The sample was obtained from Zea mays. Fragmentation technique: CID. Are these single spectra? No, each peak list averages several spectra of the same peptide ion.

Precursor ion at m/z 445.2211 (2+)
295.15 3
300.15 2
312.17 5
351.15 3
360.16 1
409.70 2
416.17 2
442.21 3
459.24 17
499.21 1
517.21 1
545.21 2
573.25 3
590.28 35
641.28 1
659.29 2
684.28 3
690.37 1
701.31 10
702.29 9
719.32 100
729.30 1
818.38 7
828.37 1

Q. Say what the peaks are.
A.
y2 +HR 312.17
y3 +F 459.24
y4 +M 590.28
y5 +E 719.32
y5^2+ 360.16
y6 +V 818.38
y6^2+ 409.70
b3 +AVE 300.15
y2-NH3 295.15
y3-NH3 442.21
y4-NH3 573.25
y5-H2O 701.31
y5-NH3 702.29
y5-H2O^2+ 351.15
internal MFH 416.17
internal EMFH 545.21

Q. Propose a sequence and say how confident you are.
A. AVEMFHR
Chance of being right: 99%
Next best: none in contention

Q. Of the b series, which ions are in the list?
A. b3.